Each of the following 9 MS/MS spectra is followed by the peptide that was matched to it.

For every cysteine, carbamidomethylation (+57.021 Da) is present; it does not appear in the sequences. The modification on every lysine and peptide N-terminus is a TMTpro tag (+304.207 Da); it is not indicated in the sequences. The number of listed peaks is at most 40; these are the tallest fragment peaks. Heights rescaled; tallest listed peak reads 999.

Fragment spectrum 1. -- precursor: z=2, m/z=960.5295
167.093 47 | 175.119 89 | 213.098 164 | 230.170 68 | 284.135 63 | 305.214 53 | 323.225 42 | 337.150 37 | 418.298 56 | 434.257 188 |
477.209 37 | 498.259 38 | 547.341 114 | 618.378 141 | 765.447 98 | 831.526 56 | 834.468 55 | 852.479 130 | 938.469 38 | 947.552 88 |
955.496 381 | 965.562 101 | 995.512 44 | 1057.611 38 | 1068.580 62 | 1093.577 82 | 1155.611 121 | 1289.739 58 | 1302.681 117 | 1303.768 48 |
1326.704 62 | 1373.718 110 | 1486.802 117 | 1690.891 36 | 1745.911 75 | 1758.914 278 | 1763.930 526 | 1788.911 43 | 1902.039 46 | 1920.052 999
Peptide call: ELAFSLPGGGASPSAVR
Reliability: 0.90
PTMs: only the fixed ones
Precursor error: +0.4 ppm
Cleavages seen: 7 of 16
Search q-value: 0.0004
From protein: Nuclear pore complex protein Nup160 (NUP160, A0A9F2WG08)
Annotated peaks: 175.119 y1 | 305.214 cleaved tag | 434.257 b1 | 547.341 b2 | 618.378 b3 | 765.447 b4 | 834.468 b5-H2O | 852.479 b5 | 938.469 y11-NH3 | 947.552 b6-H2O | 955.496 y11 | 965.562 b6 | 1068.580 y12 | 1155.611 y13 | 1302.681 y14 | 1373.718 y15 | 1486.802 y16 | 1920.052 precursor

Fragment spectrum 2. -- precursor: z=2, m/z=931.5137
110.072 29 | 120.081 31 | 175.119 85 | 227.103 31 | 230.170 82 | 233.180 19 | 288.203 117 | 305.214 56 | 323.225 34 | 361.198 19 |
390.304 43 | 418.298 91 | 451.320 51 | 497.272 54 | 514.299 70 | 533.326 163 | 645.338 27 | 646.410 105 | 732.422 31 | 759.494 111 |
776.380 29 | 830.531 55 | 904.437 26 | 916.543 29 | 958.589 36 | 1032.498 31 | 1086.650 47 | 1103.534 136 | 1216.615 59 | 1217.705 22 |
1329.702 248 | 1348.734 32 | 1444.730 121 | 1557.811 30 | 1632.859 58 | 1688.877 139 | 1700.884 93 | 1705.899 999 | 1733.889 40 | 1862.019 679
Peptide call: LDLIAQQMMPEIR
Reliability: 0.99
PTMs: only the fixed ones
Precursor error: +0.1 ppm
Cleavages seen: 11 of 12
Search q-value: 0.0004
From protein: V-type proton ATPase subunit E 1 (ATP6V1E1, A0A9F2WEU3)
Annotated peaks: 175.119 y1 | 227.103 int. PE | 288.203 y2 | 305.214 cleaved tag | 390.304 a1 | 418.298 b1 | 497.272 y4-NH3 | 514.299 y4 | 533.326 b2 | 645.338 y5 | 646.410 b3 | 759.494 b4 | 776.380 y6 | 830.531 b5 | 904.437 y7 | 958.589 b6 | 1032.498 y8 | 1086.650 b7 | 1103.534 y9 | 1216.615 y10 | 1329.702 y11 | 1348.734 b9 | 1444.730 y12 | 1557.811 b11-NH3 | 1862.019 precursor

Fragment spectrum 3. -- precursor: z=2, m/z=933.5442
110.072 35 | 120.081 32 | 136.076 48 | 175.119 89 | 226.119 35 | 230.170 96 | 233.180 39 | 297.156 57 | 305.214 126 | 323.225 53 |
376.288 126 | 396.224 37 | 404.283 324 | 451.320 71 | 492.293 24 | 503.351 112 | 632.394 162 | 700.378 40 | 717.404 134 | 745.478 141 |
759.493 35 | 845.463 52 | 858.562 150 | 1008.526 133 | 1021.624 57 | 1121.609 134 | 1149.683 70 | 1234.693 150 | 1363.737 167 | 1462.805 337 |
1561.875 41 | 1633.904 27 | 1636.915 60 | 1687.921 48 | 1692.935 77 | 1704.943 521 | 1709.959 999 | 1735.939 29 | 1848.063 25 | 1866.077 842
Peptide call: VVEIIYQPQAVFR
Reliability: 0.99
PTMs: only the fixed ones
Precursor error: +0.2 ppm
Cleavages seen: 9 of 12
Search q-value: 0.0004
From protein: Notchless protein homolog 1-like (LOC103056852, A0A9F2WM80)
Annotated peaks: 120.081 F immonium | 136.076 Y immonium | 175.119 y1 | 226.119 int. QP | 297.156 int. PQA | 305.214 cleaved tag | 376.288 a1 | 396.224 int. PQAV | 404.283 b1 | 492.293 y4 | 503.351 b2 | 632.394 b3 | 700.378 y6-NH3 | 717.404 y6 | 745.478 b4 | 845.463 y7 | 858.562 b5 | 1008.526 y8 | 1021.624 b6 | 1121.609 y9 | 1149.683 b7 | 1234.693 y10 | 1363.737 y11 | 1462.805 y12 | 1866.077 precursor

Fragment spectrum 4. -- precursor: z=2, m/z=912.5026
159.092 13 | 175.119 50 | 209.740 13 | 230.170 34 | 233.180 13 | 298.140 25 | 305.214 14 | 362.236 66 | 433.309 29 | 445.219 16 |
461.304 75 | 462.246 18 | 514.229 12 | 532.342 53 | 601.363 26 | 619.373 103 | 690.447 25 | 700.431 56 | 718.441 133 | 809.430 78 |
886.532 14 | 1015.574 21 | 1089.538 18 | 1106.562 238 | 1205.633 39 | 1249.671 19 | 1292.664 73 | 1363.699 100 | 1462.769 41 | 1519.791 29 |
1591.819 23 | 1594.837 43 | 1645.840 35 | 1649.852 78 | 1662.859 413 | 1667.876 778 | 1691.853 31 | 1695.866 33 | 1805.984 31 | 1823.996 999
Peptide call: GVASVPAEFSIWTR
Reliability: 0.99
PTMs: only the fixed ones
Precursor error: +0.2 ppm
Cleavages seen: 10 of 13
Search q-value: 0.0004
From protein: Filamin-C (FLNC, A0A9F5IMK9)
Annotated peaks: 159.092 W immonium | 175.119 y1 | 298.140 int. PAE | 305.214 cleaved tag | 362.236 b1 | 433.309 a2 | 445.219 y3-NH3 | 461.304 b2 | 462.246 y3 | 532.342 b3 | 601.363 b4-H2O | 619.373 b4 | 690.447 a5 | 700.431 b5-H2O | 718.441 b5 | 809.430 y6 | 886.532 b7 | 1015.574 b8 | 1089.538 y9-NH3 | 1106.562 y9 | 1205.633 y10 | 1249.671 b10 | 1292.664 y11 | 1363.699 y12 | 1462.769 y13 | 1823.996 precursor

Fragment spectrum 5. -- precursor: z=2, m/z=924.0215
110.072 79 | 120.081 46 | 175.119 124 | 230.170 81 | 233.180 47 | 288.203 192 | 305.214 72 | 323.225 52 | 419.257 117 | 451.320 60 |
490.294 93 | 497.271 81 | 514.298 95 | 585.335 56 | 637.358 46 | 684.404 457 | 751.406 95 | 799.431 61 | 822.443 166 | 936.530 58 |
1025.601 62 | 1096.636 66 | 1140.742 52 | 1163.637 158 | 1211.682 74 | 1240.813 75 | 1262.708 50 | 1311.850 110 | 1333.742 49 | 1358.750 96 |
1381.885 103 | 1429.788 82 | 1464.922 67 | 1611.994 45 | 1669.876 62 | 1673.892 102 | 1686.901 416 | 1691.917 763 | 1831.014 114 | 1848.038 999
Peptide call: NAFNALLDVAPEIR
Reliability: 0.99
PTMs: only the fixed ones
Precursor error: +0.6 ppm
Cleavages seen: 11 of 13
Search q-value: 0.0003
From protein: Complement C5 (C5, A0A9F5J254)
Annotated peaks: 120.081 F immonium | 175.119 y1 | 288.203 y2 | 305.214 cleaved tag | 419.257 b1 | 490.294 b2 | 497.271 y4-NH3 | 514.298 y4 | 585.335 y5 | 637.358 b3 | 684.404 y6 | 751.406 b4 | 799.431 y7 | 822.443 b5 | 1025.601 y9 | 1096.636 y10 | 1163.637 b8 | 1262.708 b9 | 1333.742 b10

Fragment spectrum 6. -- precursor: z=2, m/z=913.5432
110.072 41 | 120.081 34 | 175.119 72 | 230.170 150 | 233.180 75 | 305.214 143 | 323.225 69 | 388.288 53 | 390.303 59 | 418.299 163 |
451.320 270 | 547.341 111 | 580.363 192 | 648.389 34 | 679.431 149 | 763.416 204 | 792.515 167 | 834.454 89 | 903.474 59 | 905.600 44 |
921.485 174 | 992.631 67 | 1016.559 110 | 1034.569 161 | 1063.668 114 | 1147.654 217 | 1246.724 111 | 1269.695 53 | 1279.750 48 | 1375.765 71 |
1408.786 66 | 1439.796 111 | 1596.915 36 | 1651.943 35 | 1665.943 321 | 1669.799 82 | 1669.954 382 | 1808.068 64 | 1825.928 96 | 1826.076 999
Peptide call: LETDASILVEK
Reliability: 0.99
PTMs: only the fixed ones
Precursor error: +1.4 ppm
Cleavages seen: 10 of 10
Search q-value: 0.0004
From protein: Phosphopantothenate--cysteine ligase (PPCS, A0A9F2WGV1)
Annotated peaks: 305.214 cleaved tag | 390.303 a1 | 418.299 b1 | 451.320 y1 | 547.341 b2 | 580.363 y2 | 648.389 b3 | 679.431 y3 | 763.416 b4 | 792.515 y4 | 834.454 b5 | 903.474 b6-H2O | 905.600 y5 | 921.485 b6 | 992.631 y6 | 1016.559 b7-H2O | 1034.569 b7 | 1063.668 y7 | 1147.654 b8 | 1246.724 b9 | 1279.750 y9 | 1375.765 b10 | 1408.786 y10 | 1826.076 precursor

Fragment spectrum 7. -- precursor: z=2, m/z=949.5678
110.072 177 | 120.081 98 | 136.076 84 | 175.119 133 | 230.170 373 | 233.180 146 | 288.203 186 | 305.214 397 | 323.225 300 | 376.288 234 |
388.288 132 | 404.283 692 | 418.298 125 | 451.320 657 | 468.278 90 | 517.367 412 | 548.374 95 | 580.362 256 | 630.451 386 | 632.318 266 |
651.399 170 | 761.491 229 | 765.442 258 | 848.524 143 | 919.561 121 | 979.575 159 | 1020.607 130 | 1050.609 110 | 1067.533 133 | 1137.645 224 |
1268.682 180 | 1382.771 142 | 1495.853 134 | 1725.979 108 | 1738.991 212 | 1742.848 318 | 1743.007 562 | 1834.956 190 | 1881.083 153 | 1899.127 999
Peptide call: VILMSATLNAEK
Reliability: 0.99
PTMs: only the fixed ones
Precursor error: +0.4 ppm
Cleavages seen: 11 of 11
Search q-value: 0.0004
From protein: ATP-dependent DNA/RNA helicase DHX36 (DHX36, A0A9F2R163)
Annotated peaks: 305.214 cleaved tag | 376.288 a1 | 404.283 b1 | 451.320 y1 | 517.367 b2 | 580.362 y2 | 630.451 b3 | 651.399 y3 | 761.491 b4 | 765.442 y4 | 848.524 b5 | 919.561 b6 | 979.575 y6 | 1020.607 b7 | 1050.609 y7 | 1137.645 y8 | 1268.682 y9

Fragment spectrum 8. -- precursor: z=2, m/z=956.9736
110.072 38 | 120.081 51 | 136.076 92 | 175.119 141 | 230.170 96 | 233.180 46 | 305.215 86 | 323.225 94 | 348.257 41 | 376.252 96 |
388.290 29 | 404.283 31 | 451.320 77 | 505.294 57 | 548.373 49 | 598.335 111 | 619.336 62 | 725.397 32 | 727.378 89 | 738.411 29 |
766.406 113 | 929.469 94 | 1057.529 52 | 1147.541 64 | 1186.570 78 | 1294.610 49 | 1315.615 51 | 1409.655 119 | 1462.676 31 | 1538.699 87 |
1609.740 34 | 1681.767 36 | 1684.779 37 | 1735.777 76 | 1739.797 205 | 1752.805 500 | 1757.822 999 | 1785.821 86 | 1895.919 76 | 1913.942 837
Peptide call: AENFYQEEFYIR
Reliability: 0.99
PTMs: only the fixed ones
Precursor error: -0.1 ppm
Cleavages seen: 10 of 11
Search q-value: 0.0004
From protein: Nuclear pore complex protein Nup205 (NUP205, A0A9F2R7A7)
Annotated peaks: 120.081 F immonium | 136.076 Y immonium | 175.119 y1 | 305.215 cleaved tag | 348.257 a1 | 376.252 b1 | 505.294 b2 | 598.335 y4 | 619.336 b3 | 727.378 y5 | 738.411 a4 | 766.406 b4 | 929.469 b5 | 1057.529 b6 | 1147.541 y8 | 1186.570 b7 | 1294.610 y9 | 1315.615 b8 | 1462.676 b9

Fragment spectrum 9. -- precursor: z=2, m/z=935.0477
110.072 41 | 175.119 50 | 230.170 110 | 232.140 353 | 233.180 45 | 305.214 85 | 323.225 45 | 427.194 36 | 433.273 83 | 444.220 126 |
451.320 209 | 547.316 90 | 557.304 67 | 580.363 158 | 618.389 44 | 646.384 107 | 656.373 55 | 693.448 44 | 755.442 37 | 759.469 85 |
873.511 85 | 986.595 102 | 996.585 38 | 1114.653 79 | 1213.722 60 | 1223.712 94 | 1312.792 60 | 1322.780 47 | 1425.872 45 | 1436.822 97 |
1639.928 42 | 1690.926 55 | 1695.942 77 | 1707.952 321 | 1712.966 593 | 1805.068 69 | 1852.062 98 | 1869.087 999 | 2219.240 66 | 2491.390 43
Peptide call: QNVLNLQVVLPDGR
Reliability: 0.99
PTMs: only the fixed ones
Precursor error: +0.2 ppm
Cleavages seen: 12 of 13
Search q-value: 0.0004
From protein: Probable D-lactate dehydrogenase, mitochondrial (LDHD, A0A9F2NR12)
Annotated peaks: 175.119 y1 | 232.140 y2 | 305.214 cleaved tag | 427.194 y4-NH3 | 433.273 b1 | 444.220 y4 | 547.316 b2 | 557.304 y5 | 618.389 a3 | 646.384 b3 | 656.373 y6 | 755.442 y7 | 759.469 b4 | 873.511 b5 | 986.595 b6 | 996.585 y9 | 1114.653 b7 | 1213.722 b8 | 1223.712 y11 | 1312.792 b9 | 1322.780 y12 | 1425.872 b10 | 1436.822 y13 | 1869.087 precursor

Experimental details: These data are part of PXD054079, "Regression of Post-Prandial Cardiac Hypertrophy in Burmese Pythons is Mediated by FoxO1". The specimen is from Python bivittatus. Digestion was done with trypsin. Run on Q Exactive HF-X. Fragment peaks have been charge-reduced to 1+ wherever their charge could be determined.